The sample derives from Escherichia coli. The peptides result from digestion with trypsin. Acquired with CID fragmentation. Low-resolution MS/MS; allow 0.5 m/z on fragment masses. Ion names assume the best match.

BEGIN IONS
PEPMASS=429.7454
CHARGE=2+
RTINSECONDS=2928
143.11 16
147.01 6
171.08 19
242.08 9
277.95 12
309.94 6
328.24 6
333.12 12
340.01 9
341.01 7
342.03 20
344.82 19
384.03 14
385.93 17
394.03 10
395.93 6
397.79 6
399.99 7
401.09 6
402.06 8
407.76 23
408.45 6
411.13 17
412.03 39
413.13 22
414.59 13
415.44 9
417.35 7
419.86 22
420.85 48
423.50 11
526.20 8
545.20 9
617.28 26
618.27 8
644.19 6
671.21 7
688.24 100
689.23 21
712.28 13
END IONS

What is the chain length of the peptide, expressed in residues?
Its length is 8 residues.

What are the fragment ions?
143.11	a2
147.01	y1
171.08	b2
242.08	b3
333.12	y2
344.82	y6(2+)
420.85	precursor-H2O(2+)
526.20	b6
617.28	y5
618.27	y5+i
671.21	y6-NH3
688.24	y6
689.23	y6+i
712.28	b7

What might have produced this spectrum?
1) GLAGQVWK, 0.98